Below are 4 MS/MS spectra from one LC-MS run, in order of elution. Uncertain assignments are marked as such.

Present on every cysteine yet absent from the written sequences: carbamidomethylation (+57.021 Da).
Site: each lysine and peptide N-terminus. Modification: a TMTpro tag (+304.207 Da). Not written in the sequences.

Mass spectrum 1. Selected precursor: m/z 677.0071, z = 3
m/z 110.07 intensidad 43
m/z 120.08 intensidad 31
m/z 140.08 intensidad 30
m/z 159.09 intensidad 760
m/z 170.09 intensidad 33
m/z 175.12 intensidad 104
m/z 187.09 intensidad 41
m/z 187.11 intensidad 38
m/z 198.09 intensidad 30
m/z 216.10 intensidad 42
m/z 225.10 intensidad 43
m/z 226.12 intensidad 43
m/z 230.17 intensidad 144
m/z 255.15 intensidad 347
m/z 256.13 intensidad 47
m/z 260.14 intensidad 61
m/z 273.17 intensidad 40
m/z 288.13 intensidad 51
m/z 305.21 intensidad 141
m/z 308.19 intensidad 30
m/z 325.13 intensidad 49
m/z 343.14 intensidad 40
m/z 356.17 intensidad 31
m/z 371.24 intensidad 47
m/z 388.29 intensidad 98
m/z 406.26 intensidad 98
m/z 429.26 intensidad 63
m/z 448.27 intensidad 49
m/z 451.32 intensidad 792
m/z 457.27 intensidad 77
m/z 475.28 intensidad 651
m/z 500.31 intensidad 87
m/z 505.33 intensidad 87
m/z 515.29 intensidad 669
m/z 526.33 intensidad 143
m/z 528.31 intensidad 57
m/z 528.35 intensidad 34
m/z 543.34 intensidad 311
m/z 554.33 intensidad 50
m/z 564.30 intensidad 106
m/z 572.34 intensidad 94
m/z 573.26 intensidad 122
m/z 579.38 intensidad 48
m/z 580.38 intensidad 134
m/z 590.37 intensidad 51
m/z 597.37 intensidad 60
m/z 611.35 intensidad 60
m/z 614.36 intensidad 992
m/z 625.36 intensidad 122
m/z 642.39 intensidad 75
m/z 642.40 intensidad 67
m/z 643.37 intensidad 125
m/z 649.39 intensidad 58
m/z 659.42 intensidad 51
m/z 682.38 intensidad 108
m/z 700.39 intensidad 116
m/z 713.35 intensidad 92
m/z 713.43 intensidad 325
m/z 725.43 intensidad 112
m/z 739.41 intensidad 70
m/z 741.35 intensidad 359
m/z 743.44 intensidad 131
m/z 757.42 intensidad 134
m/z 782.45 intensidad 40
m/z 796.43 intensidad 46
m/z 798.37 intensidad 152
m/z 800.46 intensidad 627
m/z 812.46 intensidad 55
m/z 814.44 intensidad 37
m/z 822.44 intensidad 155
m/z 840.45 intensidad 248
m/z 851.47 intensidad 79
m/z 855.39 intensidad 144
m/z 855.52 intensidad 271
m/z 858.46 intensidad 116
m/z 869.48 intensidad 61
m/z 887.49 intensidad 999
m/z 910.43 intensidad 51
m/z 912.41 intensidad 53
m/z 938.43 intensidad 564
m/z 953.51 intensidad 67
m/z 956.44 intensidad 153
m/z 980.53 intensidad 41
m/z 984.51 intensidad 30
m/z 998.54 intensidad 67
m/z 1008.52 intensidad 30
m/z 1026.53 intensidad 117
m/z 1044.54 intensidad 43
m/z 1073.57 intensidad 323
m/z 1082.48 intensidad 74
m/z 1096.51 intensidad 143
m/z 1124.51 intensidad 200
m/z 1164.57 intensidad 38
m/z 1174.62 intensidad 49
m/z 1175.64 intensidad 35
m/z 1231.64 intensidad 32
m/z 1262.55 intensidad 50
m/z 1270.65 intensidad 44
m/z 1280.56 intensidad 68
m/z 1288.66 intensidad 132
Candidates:
- TS(+79.97)PAGGTWSSVVSGVPR	0.99
Elemental formula: C79[13C]7H139N22[15N]2O30P
Assigned peaks:
175.12 → y1
371.24 → y3
515.29 → y5
614.36 → y6
713.43 → y7
800.46 → y8
887.49 → y9
1073.57 → y10
1174.62 → y11
1231.64 → y12
1288.66 → y13
406.26 → b1
573.26 → b2
741.35 → b4
798.37 → b5
855.39 → b6
956.44 → b7
255.15 → y2-17
782.45 → y8-18
869.48 → y9-18
1270.65 → y13-18
475.28 → b2-98
572.34 → b3-98
643.37 → b4-98
700.39 → b5-98
757.42 → b6-98
858.46 → b7-98
938.43 → b7-18
1044.54 → b8-98
1124.51 → b8-18
713.35 → a4
187.11 → int. SV
198.09 → int. GGT-18
216.10 → int. GGT
226.12 → int. PAG
260.14 → int. TW-28
288.13 → int. TW
159.09 → imm(W)
305.21 → tag ion

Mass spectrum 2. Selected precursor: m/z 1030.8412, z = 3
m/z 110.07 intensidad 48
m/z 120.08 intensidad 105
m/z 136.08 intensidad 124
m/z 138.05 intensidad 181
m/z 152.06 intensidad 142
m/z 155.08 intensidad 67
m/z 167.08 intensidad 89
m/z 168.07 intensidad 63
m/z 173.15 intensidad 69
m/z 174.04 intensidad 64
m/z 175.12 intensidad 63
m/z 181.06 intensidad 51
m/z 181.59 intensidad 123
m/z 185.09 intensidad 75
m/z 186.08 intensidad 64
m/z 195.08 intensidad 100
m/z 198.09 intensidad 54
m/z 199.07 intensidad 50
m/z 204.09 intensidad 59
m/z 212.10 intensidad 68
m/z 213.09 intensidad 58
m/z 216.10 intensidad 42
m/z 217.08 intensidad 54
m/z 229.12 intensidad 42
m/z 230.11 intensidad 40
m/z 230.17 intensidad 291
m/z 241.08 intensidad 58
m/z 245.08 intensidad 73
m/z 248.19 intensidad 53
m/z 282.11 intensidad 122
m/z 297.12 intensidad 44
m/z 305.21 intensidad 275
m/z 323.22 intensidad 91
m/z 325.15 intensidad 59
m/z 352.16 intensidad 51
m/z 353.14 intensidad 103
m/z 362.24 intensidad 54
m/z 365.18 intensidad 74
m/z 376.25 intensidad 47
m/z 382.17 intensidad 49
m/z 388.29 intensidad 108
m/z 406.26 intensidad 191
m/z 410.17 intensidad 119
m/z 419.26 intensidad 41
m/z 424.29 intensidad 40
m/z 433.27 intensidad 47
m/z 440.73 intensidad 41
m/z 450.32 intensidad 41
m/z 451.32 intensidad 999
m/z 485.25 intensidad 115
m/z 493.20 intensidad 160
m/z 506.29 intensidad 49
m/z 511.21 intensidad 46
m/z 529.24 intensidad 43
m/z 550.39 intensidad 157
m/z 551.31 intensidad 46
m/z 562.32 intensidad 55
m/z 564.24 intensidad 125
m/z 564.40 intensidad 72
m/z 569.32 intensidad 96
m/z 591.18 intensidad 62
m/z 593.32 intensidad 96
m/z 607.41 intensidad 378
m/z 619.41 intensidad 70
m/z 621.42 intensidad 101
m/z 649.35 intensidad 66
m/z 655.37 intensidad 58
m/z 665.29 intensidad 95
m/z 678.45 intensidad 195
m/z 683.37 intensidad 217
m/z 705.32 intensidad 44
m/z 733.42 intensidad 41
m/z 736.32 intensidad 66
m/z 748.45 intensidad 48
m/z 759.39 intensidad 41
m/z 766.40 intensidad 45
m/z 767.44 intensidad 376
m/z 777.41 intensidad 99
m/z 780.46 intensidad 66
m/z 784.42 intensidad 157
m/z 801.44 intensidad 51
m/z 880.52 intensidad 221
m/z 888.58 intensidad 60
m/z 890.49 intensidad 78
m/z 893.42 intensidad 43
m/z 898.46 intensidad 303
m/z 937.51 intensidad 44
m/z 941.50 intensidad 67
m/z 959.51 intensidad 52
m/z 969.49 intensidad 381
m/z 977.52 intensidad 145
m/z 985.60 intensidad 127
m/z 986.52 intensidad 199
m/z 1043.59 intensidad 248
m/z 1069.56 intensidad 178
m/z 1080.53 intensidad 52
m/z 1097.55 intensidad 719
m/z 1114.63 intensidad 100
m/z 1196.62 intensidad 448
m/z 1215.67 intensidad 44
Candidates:
- TYNTNAQVPDS(+79.97)AGTATAYLCGVK	0.70
- TYNTNAQVPDSAGT(+79.97)ATAYLCGVK	0.25
The fragments leave the site open.
Assigned peaks, assuming the first:
451.32 → y1
550.39 → y2
607.41 → y3
767.44 → y4
880.52 → y5
1043.59 → y6
1114.63 → y7
1215.67 → y8
406.26 → b1
569.32 → b2
683.37 → b3
784.42 → b4
898.46 → b5
969.49 → b6
1097.55 → b7
1196.62 → b8
551.31 → b2-18
766.40 → b4-18
1080.53 → b7-17
655.37 → a3
941.50 → a6
1069.56 → a7
185.09 → int. PD-28
198.09 → int. NT-18
212.10 → int. AGT-18
213.09 → int. PD
216.10 → int. NT
230.11 → int. AGT
493.20 → int. YNTN
136.08 → imm(Y)
305.21 → tag ion

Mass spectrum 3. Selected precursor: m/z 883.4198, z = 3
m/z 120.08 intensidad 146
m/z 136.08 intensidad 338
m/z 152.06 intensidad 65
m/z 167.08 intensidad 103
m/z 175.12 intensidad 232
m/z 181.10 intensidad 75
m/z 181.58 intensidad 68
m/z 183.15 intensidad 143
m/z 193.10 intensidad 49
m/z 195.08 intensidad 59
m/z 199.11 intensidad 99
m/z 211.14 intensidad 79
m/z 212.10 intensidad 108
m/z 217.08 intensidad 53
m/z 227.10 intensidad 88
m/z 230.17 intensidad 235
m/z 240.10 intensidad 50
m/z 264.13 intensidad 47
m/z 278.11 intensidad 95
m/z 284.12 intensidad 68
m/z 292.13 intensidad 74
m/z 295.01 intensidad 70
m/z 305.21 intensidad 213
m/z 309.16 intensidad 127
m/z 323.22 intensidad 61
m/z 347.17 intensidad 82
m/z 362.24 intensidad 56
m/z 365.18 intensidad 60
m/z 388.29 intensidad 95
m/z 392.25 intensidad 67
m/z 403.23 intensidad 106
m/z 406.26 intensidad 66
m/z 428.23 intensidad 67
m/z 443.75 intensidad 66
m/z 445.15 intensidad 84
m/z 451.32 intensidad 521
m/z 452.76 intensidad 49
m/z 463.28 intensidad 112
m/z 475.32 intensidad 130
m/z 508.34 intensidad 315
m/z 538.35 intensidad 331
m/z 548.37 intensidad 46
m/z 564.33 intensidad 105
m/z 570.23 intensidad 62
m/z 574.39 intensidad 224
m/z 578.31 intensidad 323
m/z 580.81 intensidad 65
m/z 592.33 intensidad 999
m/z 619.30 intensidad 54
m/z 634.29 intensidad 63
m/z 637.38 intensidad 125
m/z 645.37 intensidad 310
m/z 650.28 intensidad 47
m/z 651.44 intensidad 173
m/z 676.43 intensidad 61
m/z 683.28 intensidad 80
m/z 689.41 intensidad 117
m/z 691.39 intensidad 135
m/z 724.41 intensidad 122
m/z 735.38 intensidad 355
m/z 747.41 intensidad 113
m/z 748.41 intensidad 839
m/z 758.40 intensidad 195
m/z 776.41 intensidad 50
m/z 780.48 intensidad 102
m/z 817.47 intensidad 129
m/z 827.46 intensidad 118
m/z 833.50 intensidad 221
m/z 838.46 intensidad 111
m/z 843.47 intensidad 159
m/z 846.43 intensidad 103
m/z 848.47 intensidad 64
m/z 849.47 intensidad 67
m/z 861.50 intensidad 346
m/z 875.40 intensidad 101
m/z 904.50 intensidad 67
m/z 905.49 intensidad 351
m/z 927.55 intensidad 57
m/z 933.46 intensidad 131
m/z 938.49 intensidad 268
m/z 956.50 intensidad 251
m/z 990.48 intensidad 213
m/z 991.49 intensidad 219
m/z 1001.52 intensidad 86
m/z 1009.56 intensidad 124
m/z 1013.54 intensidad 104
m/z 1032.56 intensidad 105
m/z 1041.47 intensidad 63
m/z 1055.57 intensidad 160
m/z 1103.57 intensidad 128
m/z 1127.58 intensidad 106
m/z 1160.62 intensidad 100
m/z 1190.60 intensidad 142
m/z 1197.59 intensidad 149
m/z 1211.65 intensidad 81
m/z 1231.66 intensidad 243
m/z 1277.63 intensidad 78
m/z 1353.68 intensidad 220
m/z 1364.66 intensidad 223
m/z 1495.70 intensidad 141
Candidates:
- SAEPS(+79.97)PTVMSSSLGSNLSELDR	0.85
- SAEPSPT(+79.97)VMSSSLGSNLSELDR	0.15
The fragments leave the site open.
Elemental formula: C100[13C]7H180N27[15N]2O44PS
Assigned peaks, assuming the first:
175.12 → y1
403.23 → y3
619.30 → y5
846.43 → y7
933.46 → y8
990.48 → y9
1103.57 → y10
1190.60 → y11
1277.63 → y12
1364.66 → y13
1495.70 → y14
392.25 → b1
463.28 → b2
592.33 → b3
758.40 → b5-98
956.50 → b7-98
1055.57 → b8-98
564.33 → a3
305.21 → tag ion
991.49 → y9 M+1

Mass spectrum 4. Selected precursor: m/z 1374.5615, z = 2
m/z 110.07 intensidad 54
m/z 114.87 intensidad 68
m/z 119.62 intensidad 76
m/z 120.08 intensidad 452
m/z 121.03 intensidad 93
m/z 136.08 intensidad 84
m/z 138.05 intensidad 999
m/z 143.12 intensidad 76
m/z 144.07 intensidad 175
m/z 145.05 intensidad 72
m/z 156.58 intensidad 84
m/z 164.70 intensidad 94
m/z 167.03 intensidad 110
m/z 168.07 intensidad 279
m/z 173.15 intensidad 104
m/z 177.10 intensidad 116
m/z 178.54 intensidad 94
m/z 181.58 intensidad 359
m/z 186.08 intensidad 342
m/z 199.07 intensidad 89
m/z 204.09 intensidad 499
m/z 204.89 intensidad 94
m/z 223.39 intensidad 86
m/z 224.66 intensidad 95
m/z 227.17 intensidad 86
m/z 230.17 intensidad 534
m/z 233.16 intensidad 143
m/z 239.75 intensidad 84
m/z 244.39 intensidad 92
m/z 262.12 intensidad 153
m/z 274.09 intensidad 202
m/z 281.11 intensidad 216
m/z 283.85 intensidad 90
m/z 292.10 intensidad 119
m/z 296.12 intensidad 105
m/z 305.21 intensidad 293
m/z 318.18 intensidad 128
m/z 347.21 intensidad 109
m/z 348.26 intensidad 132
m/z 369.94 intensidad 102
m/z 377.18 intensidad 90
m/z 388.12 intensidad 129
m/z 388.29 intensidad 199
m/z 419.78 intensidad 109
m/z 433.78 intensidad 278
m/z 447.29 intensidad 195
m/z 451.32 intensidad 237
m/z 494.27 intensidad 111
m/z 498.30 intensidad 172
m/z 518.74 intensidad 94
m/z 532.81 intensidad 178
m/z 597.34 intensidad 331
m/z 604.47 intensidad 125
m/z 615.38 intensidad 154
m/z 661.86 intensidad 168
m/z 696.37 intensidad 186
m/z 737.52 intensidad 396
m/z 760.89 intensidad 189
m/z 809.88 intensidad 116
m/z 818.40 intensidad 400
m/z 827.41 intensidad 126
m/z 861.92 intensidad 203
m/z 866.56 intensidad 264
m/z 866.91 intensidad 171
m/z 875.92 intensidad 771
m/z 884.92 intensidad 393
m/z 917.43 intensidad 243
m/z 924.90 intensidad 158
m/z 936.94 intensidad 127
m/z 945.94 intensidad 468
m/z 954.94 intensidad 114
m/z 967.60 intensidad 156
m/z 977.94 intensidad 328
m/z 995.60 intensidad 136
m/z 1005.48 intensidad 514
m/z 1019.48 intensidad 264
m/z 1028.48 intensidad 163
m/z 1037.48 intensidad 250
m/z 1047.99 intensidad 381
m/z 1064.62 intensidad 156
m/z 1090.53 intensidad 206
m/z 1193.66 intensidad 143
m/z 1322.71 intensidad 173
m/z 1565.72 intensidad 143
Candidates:
- KEES(+79.97)EES(+79.97)EDDM(+15.99)GFGLFD	0.90
Elemental formula: C98[13C]14H170N20[15N]4O49P2S
Assigned peaks:
281.11 → y2
737.52 → b1
866.56 → b2
995.60 → b3
1064.62 → b4-98
1193.66 → b5-98
1322.71 → b6-98
809.88 → b8-98^2
924.90 → b10-98^2
967.60 → a3
120.08 → imm(F)
305.21 → tag ion

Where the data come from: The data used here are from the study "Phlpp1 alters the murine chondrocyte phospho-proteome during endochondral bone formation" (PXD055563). Origin (species): Mus musculus. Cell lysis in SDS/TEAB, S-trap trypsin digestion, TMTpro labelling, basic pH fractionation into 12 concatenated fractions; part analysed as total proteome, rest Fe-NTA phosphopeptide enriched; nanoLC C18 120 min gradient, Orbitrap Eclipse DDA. Conditions of this sample: material: chondrocytes; extract: phosphopeptide enriched (Fe-NTA); fraction: 12. Digest: trypsin.